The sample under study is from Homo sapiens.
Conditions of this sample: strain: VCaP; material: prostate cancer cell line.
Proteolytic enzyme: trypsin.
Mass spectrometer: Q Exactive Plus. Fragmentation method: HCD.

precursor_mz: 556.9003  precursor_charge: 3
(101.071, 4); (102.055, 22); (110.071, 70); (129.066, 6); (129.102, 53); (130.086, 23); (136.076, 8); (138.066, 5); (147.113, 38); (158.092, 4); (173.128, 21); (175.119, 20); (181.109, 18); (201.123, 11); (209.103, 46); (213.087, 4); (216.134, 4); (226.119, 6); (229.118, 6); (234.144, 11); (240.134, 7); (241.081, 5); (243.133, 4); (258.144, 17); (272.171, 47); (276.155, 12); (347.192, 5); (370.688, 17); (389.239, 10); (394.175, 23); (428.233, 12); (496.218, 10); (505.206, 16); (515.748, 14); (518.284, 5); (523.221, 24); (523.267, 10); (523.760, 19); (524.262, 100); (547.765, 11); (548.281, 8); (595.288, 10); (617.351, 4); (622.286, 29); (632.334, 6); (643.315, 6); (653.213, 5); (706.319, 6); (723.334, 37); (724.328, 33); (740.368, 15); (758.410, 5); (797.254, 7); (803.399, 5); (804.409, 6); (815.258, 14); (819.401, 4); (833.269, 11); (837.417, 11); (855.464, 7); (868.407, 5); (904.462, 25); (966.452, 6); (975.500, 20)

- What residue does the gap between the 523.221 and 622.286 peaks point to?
  The residue mass of valine (V) is 99.068, which matches the gap of 99.065.

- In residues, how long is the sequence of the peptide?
  15 amino acid residues.

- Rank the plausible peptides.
  DGDM(+15.99)HSSSLTVEC(+57.02)SK (confidence 0.99)

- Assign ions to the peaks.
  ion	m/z
immonium E	102.06
immonium H	110.07
y1-18	129.10
y1-17	130.09
y1	147.11
y2-18	216.13
y2	234.14
y3	394.18
y4-18	505.21
y4	523.22
y5	622.29
y6	723.33
b8-18	815.26
b8	833.27

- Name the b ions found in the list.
  b8.

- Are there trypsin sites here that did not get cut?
  Zero missed sites.